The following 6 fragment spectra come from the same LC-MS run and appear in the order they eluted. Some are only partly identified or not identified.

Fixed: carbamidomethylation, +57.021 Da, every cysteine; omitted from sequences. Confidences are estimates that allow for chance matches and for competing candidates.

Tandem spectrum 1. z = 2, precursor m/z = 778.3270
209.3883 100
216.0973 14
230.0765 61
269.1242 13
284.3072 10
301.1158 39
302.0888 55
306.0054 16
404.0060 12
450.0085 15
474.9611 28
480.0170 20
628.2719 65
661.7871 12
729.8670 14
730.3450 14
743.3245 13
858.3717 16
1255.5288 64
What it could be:
* QCSKGHDCYICK (confidence 60%)
* another sequence or form (confidence 40%)
Ions assigned: y5 (743.3245)

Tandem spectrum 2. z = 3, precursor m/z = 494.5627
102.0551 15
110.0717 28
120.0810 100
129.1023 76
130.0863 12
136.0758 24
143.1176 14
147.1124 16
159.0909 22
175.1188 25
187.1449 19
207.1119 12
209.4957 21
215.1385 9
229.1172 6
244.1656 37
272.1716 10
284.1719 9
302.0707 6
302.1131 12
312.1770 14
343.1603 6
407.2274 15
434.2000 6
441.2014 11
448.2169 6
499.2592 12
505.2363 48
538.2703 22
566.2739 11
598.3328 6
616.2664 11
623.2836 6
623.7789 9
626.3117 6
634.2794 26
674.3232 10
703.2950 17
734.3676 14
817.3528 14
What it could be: none found

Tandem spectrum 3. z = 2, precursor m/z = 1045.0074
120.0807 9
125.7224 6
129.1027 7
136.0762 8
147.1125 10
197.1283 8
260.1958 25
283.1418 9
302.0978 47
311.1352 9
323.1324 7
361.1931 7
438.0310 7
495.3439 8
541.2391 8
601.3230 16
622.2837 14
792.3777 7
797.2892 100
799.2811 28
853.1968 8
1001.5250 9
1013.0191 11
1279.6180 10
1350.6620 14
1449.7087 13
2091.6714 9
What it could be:
* YFETVVALM(ox)SDQKEGDLK (confidence 90%)
Modified residues: oxidation on M9 | Error: -4.0 ppm
Ions assigned: imm. F (120.0807), y1-H2O (129.1027), imm. Y (136.0762), y1 (147.1125), y2 (260.1958), a2 (283.1418), int EGD (302.0978), b2 (311.1352), b4 (541.2391), b5-H2O (622.2837), b7-H2O (792.3777), y11 (1279.6180), y12 (1350.6620), y13 (1449.7087)

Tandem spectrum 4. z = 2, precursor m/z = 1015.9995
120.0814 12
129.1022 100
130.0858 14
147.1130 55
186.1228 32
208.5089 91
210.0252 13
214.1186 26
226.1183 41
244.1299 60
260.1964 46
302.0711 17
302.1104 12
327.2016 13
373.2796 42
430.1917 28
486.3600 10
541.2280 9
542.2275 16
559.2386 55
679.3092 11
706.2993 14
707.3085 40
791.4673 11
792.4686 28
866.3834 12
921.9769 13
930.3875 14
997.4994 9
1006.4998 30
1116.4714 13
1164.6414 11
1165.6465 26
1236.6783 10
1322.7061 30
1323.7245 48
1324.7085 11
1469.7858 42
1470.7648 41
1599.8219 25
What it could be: unidentified

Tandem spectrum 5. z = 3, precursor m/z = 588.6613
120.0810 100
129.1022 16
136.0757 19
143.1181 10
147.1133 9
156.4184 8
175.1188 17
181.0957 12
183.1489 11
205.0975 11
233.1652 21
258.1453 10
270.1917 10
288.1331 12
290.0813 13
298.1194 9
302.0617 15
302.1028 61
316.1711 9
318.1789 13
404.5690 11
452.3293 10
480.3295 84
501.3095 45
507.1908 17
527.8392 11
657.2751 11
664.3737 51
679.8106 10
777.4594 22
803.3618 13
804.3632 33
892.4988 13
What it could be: no peptide assigned

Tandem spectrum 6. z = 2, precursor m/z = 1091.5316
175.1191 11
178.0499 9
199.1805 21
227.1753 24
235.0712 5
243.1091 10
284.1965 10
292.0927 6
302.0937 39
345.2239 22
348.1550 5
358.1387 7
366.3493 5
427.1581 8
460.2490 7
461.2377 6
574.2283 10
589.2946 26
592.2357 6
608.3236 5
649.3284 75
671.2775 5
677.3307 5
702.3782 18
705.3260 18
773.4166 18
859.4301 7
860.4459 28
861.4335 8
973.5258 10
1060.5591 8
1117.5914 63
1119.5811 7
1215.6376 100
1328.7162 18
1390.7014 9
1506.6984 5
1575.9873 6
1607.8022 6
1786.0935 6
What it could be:
* M(ox)SINLRSSGCSSPISATLER (confidence 90%)
Modified residues: oxidation on M1 | Error: -1.4 ppm
Ions assigned: y1 (175.1191), b2 (235.0712), b3 (348.1550), y9 (973.5258), y10 (1060.5591), b14 (1506.6984), y15 (1607.8022)

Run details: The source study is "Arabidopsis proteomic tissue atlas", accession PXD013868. In terms of species, the sample is from Arabidopsis thaliana. Sample conditions: strain: Columbia-0; genotype: wild type. The proteins had been digested by trypsin. Acquisition: HCD on Q Exactive HF.